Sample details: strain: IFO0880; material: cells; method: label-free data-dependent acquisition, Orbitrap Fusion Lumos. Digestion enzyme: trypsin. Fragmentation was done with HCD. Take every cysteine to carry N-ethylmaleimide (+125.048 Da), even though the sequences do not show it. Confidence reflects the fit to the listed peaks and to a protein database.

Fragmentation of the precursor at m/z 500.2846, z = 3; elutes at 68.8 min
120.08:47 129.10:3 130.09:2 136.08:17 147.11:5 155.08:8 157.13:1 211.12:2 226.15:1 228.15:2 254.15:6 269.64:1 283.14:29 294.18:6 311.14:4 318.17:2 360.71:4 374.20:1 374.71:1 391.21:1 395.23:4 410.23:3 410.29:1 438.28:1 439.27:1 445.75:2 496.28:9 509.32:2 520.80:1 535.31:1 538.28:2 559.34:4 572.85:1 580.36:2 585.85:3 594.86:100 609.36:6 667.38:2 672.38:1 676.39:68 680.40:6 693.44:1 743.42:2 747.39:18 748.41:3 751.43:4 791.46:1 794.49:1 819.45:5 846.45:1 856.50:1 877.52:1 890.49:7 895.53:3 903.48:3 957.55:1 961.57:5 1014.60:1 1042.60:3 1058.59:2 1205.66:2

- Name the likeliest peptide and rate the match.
  * FYARPLAALTTFK: almost certain

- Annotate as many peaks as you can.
  120.08 (immonium F) | 129.10 (y1-H2O) | 130.09 (y1-NH3) | 136.08 (immonium Y) | 147.11 (y1) | 228.15 (int. AR) | 269.64 (b4++) | 283.14 (a2) | 294.18 (y2) | 311.14 (b2) | 318.17 (b5++) | 374.71 (b6++) | 391.21 (int. YAR) | 395.23 (y3) | 410.23 (b7++) | 438.28 (int. ARPL) | 445.75 (b8++) | 496.28 (y4) | 538.28 (b4) | 559.34 (y10++) | 585.85 (y11-H2O++) | 594.86 (y11++) | 609.36 (y5) | 667.38 (y12-H2O++) | 676.39 (y12++) | 680.40 (y6) | 748.41 (b6) | 751.43 (y7) | 791.46 (a7) | 819.45 (b7) | 890.49 (b8) | 961.57 (y9) | 1205.66 (b11)

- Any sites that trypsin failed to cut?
  Missed sites: 0.

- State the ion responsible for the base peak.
  Identity of m/z 594.86: y11++ - the last 11 residues (ARPLAALTTFK), charge 2+.